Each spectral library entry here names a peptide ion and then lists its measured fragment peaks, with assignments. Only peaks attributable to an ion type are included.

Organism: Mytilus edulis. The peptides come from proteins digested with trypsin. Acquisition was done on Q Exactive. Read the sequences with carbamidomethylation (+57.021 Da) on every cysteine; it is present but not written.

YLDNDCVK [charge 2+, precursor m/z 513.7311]
- (72.081 14) (imm(V))
- (84.081 67) (imm(K-NH3))
- (86.096 195) (imm(L/I))
- (129.102 61) (y1-H2O)
- (130.086 38) (y1-NH3)
- (133.043 12) (imm(C(cam)))
- (136.075 999) (imm(Y))
- (147.112 47) (y1)
- (230.076 38) (internal-DN)
- (232.110 12) (internal-CV-CO)
- (246.180 32) (y2)
- (249.159 344) (a2)
- (260.105 10) (internal-CV)
- (276.064 10) (internal-DC)
- (277.153 30) (b2)
- (345.103 68) (internal-DND)
- (390.107 13) (internal-NDC)
- (406.211 63) (y3)
- (505.134 27) (internal-DNDC)
- (521.237 41) (y4)
- (635.280 98) (y5)
- (732.300 11) (y6-H2O)
- (733.279 26) (y6-NH3)
- (750.306 313) (y6)
- (863.390 129) (y7)
Assignment confidence: confident, 99%

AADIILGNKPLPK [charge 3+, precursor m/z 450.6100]
- (115.086 857) (a2)
- (129.102 836) (y1-H2O)
- (130.086 152) (y1-NH3)
- (143.081 364) (b2)
- (147.112 209) (y1)
- (226.154 125) (y2-H2O)
- (244.165 571) (y2)
- (258.108 232) (b3)
- (300.154 239) (internal-ADI)
- (342.201 119) (internal-DII)
- (433.777 161) (y8²⁺)
- (454.302 353) (y4)
- (490.317 124) (y9²⁺)
- (602.360 999) (b12²⁺)
- (750.411 427) (b8-H2O)
- (753.459 688) (y7)
- (866.544 600) (y8)
- (979.619 152) (y9)
Assignment confidence: confident, 99%

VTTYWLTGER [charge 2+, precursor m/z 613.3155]
- (86.097 971) (imm(L/I))
- (102.055 163) (imm(E))
- (136.075 692) (imm(Y))
- (159.076 74) (internal-TG)
- (159.091 291) (imm(W))
- (173.128 344) (a2)
- (175.119 269) (y1)
- (183.113 328) (b2-H2O)
- (187.070 39) (internal-GE)
- (187.143 469) (internal-LT-CO)
- (197.129 43) (internal-LT-H2O)
- (201.123 207) (b2)
- (215.138 123) (internal-LT)
- (237.123 237) (internal-TY-CO)
- (265.117 39) (internal-TY)
- (284.160 321) (b3-H2O)
- (344.157 42) (y3-NH3)
- (350.149 118) (internal-YW)
- (361.182 133) (y3)
- (462.230 394) (y4)
- (575.314 657) (y5)
- (761.392 999) (y6)
- (924.455 514) (y7)
- (1025.505 690) (y8)
- (1126.546 169) (y9)
Assignment confidence: confident, 99%

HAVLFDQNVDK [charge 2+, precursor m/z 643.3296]
- (101.071 39) (imm(Q))
- (110.071 999) (imm(H))
- (120.080 142) (imm(F))
- (129.102 361) (y1-H2O)
- (130.086 114) (y1-NH3)
- (147.112 202) (y1)
- (181.108 467) (a2)
- (185.164 52) (internal-VL-CO)
- (209.103 922) (b2)
- (213.159 46) (internal-VL)
- (243.107 41) (internal-QN)
- (244.091 52) (internal-DQ)
- (262.139 219) (y2)
- (263.101 46) (internal-FD)
- (290.160 380) (b3-H2O)
- (308.170 289) (b3)
- (358.134 47) (internal-DQN)
- (361.208 75) (y3)
- (376.186 31) (internal-LFD)
- (391.159 30) (internal-FDQ)
- (421.254 156) (b4)
- (457.203 37) (internal-DQNV)
- (458.223 29) (y4-NH3)
- (475.251 103) (y4)
- (505.201 39) (internal-FDQN)
- (540.330 31) (a5)
- (568.325 94) (b5)
- (585.296 48) (y5-H2O)
- (586.280 92) (y5-NH3)
- (603.306 131) (y5)
- (683.351 126) (b6)
- (718.332 114) (y6)
- (811.408 93) (b7)
- (865.401 147) (y7)
- (925.450 108) (b8)
- (978.483 208) (y8)
- (1077.554 318) (y9)
- (1148.589 197) (y10)
Assignment confidence: confident, 99%

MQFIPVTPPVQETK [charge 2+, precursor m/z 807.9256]
- (120.081 138) (imm(F))
- (129.102 194) (y1-H2O)
- (243.079 124) (b2-NH3)
- (260.106 999) (b2)
- (298.175 60) (internal-PVT)
- (407.174 672) (b3)
- (422.238 64) (internal-PPVQ)
- (551.284 97) (internal-PPVQE)
- (701.381 110) (y6)
- (780.422 62) (y7-H2O)
- (798.435 946) (y7)
- (899.480 189) (y8)
- (998.546 87) (y9)
- (1095.603 689) (y10)
Assignment confidence: fairly confident, 90%

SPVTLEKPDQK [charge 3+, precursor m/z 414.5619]
- (86.096 419) (imm(L/I))
- (101.071 72) (imm(Q))
- (102.055 56) (imm(E))
- (129.102 999) (y1-H2O)
- (130.086 196) (y1-NH3)
- (147.112 214) (y1)
- (157.097 395) (a2)
- (185.091 247) (b2)
- (244.128 65) (y4²⁺)
- (257.160 183) (y2-H2O)
- (258.143 384) (y2-NH3)
- (275.170 202) (y2)
- (298.175 117) (internal-PVT)
- (341.143 159) (internal-PDQ)
- (355.197 283) (internal-EKP)
- (385.550 103) (y10³⁺)
- (390.196 67) (y3)
- (470.226 104) (y4-NH3)
- (479.761 193) (y8²⁺)
- (487.250 477) (y4)
- (529.293 75) (y9²⁺)
- (615.345 144) (y5)
- (726.371 59) (y6-H2O)
- (744.386 184) (y6)
- (857.471 117) (y7)
- (958.515 107) (y8)
Assignment confidence: confident, 99%